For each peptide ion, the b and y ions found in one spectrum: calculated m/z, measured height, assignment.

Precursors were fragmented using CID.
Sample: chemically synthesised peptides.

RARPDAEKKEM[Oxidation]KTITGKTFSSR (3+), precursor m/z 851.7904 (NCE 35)
298.667   167 = b5²⁺
384.247   83 = b3
398.707   83 = b7²⁺
462.754   167 = b8²⁺
498.777   167 = y9²⁺
526.802   417 = b9²⁺
591.323   167 = b10²⁺
596.326   583 = b5
597.299   333 = y5
664.841   83 = b11²⁺
667.363   83 = b6
725.394   167 = y6
728.888   500 = b12²⁺
751.388   417 = y13²⁺
782.416   583 = y7
796.406   250 = b7
815.435   333 = y14²⁺
835.954   500 = b14²⁺
879.483   167 = y15²⁺
883.463   833 = y8
979.522   1000 = y17²⁺
996.547   417 = y9
1085.562   250 = y19²⁺
1097.595   750 = y10
1163.613   83 = y20²⁺
1225.690   167 = y11
1372.725   167 = y12

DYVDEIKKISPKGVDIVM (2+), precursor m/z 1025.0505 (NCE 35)
378.166   20 = b3
493.193   20 = b4
622.235   100 = b5
633.328   20 = y6
708.890   20 = b12²⁺
735.320   90 = b6
761.423   80 = y7
778.958   60 = y14²⁺
786.935   120 = b14²⁺
836.471   50 = y15²⁺
844.449   230 = b15²⁺
858.475   190 = y8
863.415   20 = b7
886.005   30 = y16²⁺
900.991   490 = b16²⁺
945.507   240 = y9
950.525   1000 = b17²⁺
967.537   220 = y17²⁺
991.509   120 = b8
1058.591   100 = y10
1104.594   260 = b9
1186.686   190 = y11
1191.626   230 = b10
1314.781   130 = y12
1416.773   70 = b12
1427.865   40 = y13
1572.863   20 = b14
1671.935   10 = y15
1687.890   20 = b15

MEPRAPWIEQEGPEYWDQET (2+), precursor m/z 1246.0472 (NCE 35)
514.244   20 = b4
585.281   30 = b5
678.273   20 = y5
841.336   30 = y6
868.413   60 = b7
981.497   100 = b8
1000.454   40 = b16²⁺
1057.967   30 = b17²⁺
1067.432   50 = y8
1110.540   90 = b9
1116.006   1000 = y18²⁺
1121.997   80 = b18²⁺
1124.453   120 = y9
1186.518   240 = b19²⁺
1367.641   150 = b11
1381.554   40 = y11
1424.663   70 = b12
1510.597   40 = y12
1623.681   30 = y13
1650.758   60 = b14
1813.821   70 = b15
1906.813   40 = y15
1977.850   20 = y16
1999.901   40 = b16

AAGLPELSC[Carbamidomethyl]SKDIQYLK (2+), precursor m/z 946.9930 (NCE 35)
313.187   10 = b4
423.260   60 = y3
539.282   30 = b6
551.319   40 = y4
652.366   50 = b7
664.403   130 = y5
677.855   50 = y11²⁺
735.867   30 = b14²⁺
739.398   20 = b8
742.377   20 = y12²⁺
779.430   90 = y6
790.903   1000 = y13²⁺
817.398   40 = b15²⁺
847.445   60 = y14²⁺
873.940   30 = b16²⁺
875.956   180 = y15²⁺
899.429   20 = b9
907.525   50 = y7
911.474   40 = y16²⁺
986.461   20 = b10
994.557   60 = y8
1114.556   30 = b11
1154.587   60 = y9
1229.583   140 = b12
1241.620   210 = y10
1342.667   90 = b13
1354.703   90 = y11
1470.726   50 = b14
1483.746   40 = y12
1580.799   330 = y13
1633.789   30 = b15
1746.873   20 = b16

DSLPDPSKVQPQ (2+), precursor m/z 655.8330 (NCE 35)
244.129   340 = y2
316.150   40 = b3
372.188   40 = y3
392.222   20 = y7²⁺
413.203   10 = b4
498.261   740 = y9²⁺
528.230   30 = b5
534.272   50 = b10²⁺
554.803   80 = y10²⁺
582.798   120 = b11²⁺
598.320   90 = y11²⁺
599.351   90 = y5
712.315   10 = b7
783.436   130 = y7
840.410   30 = b8
898.463   10 = y8
939.478   100 = b9
995.516   220 = y9
1067.537   1000 = b10
1164.589   30 = b11

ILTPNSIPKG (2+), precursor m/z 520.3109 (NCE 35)
204.134   15 = y2
227.175   279 = b2
301.187   294 = y3
328.223   235 = b3
356.703   29 = y7²⁺
407.227   485 = y8²⁺
414.271   29 = y4
463.769   103 = y9²⁺
482.795   29 = b9²⁺
501.303   74 = y5
615.346   29 = y6
626.351   15 = b6
712.399   559 = y7
739.435   191 = b7
813.446   1000 = y8
836.488   15 = b8
926.531   44 = y9

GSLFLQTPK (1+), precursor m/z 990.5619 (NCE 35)
345.213   280 = y3
405.213   140 = b4
473.272   333 = y4
518.297   290 = b5
586.356   312 = y5
646.356   151 = b6
733.424   280 = y6
747.404   1000 = b7
844.456   247 = b8
846.508   161 = y7
933.540   32 = y8

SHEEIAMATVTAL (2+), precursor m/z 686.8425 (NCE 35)
203.139   30 = y2
304.187   273 = y3
399.676   61 = b7²⁺
403.255   121 = y4
483.183   91 = b4
485.719   61 = b9²⁺
504.303   273 = y5
535.253   182 = b10²⁺
575.340   273 = y6
585.777   1000 = b11²⁺
596.267   242 = b5
621.295   758 = b12²⁺
643.326   151 = y12²⁺
667.305   242 = b6
706.380   91 = y7
777.417   151 = y8
798.345   515 = b7
869.382   606 = b8
970.430   273 = b9
1069.498   424 = b10
1170.546   242 = b11
1241.583   61 = b12

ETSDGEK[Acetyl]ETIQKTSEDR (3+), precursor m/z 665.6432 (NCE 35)
231.098   40 = b2
253.614   20 = y4²⁺
290.146   60 = y2
304.138   10 = y5²⁺
318.130   20 = b3
368.185   320 = y6²⁺
419.188   160 = y3
432.215   200 = y7²⁺
433.157   30 = b4
459.688   30 = b8²⁺
488.757   230 = y8²⁺
490.178   30 = b5
506.221   280 = y4
510.212   20 = b9²⁺
539.280   570 = y9²⁺
566.754   20 = b10²⁺
603.802   680 = y10²⁺
607.268   230 = y5
619.221   60 = b6
630.783   60 = b11²⁺
688.854   970 = y11²⁺
735.363   40 = y6
745.354   30 = b13²⁺
753.376   410 = y12²⁺
781.886   1000 = y13²⁺
788.870   20 = b14²⁺
789.326   20 = b7
839.400   260 = y14²⁺
853.392   10 = b15²⁺
863.422   20 = y7
882.916   770 = y15²⁺
910.905   20 = b16²⁺
918.369   20 = b8
933.440   20 = y16²⁺